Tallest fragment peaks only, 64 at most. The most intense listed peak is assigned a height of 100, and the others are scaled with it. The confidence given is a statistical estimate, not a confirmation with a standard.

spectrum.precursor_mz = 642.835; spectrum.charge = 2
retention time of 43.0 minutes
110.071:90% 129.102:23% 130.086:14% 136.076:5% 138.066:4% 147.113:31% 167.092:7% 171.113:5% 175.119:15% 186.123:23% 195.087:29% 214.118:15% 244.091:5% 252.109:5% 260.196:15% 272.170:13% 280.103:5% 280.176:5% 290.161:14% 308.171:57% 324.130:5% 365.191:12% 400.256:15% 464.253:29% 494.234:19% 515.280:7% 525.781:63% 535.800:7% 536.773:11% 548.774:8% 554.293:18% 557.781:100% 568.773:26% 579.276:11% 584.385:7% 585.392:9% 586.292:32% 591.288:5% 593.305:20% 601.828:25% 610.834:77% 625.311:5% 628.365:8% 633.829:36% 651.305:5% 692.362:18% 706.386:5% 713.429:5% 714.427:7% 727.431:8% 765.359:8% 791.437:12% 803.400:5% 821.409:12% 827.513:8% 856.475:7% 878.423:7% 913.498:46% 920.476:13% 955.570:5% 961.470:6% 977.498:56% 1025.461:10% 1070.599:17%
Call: LGHGEVLDGM(+15.99)IK
Certainty: 99%
Other candidates: none found
Modifications: oxidation on M10
Chemical formula: C55H93N15O18S
Calculated mass: 1283.6544 Da
Matched intensity: 80%
Cleavages seen: 11 of 11
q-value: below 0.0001
Peak annotations: 557.781 -> y10++; 110.071 -> Imm-H; 610.834 -> prec-CH4SO++; 525.781 -> y10-CH4SO++; 308.171 -> b3; 977.498 -> y9; 913.498 -> y9-CH4SO; 633.829 -> prec-H2O++; 586.292 -> y11++; 147.113 -> y1; 464.253 -> y4; 195.087 -> int GH; 129.102 -> y1-H2O; 593.305 -> b6; 494.234 -> b5; 692.362 -> y6; 554.293 -> y11-CH4SO++; 400.256 -> y4-CH4SO; 260.196 -> y2; 290.161 -> b3-H2O; 130.086 -> y1-NH3; 920.476 -> y8; 821.409 -> b8; 791.437 -> y7; 365.191 -> b4; 579.276 -> y5; 1025.461 -> b10; 727.431 -> y7-CH4SO; 548.774 -> y10-H2O++; 628.365 -> y6-CH4SO; 878.423 -> b9; 515.280 -> y5-CH4SO; 856.475 -> y8-CH4SO; 167.092 -> int GH-CO; 961.470 -> b10-CH4SO; 171.113 -> b2; 280.176 -> a3; 324.130 -> int HGE; 252.109 -> int GHG; 706.386 -> b7; 803.400 -> b8-H2O

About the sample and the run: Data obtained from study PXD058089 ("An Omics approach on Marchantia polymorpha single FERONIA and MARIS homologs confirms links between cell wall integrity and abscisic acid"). Source organism: Marchantia polymorpha. The sample: run type: fraction series; material: thallus with rhizoids; pooled conditions: Tak-1, Tak-2, Mpfer-1, Mpmri-1; extract: strong cation exchange fractionation; fraction: SCX fraction 8. Protease for the digest: trypsin. Spectra from Q Exactive Plus, fragmentation method HCD.